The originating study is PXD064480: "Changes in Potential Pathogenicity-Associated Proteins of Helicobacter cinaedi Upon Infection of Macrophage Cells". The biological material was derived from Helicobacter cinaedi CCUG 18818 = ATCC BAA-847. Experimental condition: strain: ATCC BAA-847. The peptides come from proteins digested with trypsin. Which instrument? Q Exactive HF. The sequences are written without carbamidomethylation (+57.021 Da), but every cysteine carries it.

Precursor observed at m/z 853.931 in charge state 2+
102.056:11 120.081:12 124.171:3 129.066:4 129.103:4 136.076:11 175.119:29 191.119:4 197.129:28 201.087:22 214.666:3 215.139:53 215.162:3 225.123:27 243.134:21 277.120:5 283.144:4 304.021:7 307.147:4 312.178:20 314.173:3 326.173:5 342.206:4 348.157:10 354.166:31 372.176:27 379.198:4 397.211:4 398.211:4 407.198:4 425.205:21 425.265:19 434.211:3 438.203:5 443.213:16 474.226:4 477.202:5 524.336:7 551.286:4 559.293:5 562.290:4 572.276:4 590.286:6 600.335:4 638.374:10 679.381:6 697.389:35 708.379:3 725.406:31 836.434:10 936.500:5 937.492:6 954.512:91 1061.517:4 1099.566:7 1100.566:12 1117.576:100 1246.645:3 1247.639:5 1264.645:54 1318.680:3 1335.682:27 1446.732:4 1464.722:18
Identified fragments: 102.06 is a1; 120.08 is imm. F; 136.08 is imm. Y; 175.12 is y1; 201.09 is int EA; 215.14 is a2; 225.12 is b2-H2O; 243.13 is b2; 312.18 is y2; 314.17 is int IEA; 348.16 is int EAF; 354.17 is b3-H2O; 372.18 is b3; 425.21 is b4-H2O; 425.27 is y3; 443.21 is b4; 524.34 is y4; 559.29 is y9++; 562.29 is a5; 572.28 is b5-H2O; 590.29 is b5; 638.37 is y5; 708.38 is y6-NH3; 725.41 is y6; 836.43 is y7-NH3; 936.50 is y8-H2O; 937.49 is y8-NH3; 954.51 is y8; 1099.57 is y9-H2O; 1117.58 is y9; 1246.65 is y10-H2O; 1247.64 is y10-H2O M+1; 1264.65 is y10; 1335.68 is y11; 1464.72 is y12
Hits: {"EIEAFYTQSNVLHR": "high"}
Modifications: none; Monoisotopic mass: 1705.8424 Da; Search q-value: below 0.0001; Order not shown by the fragments: E1-I2, T7-Q8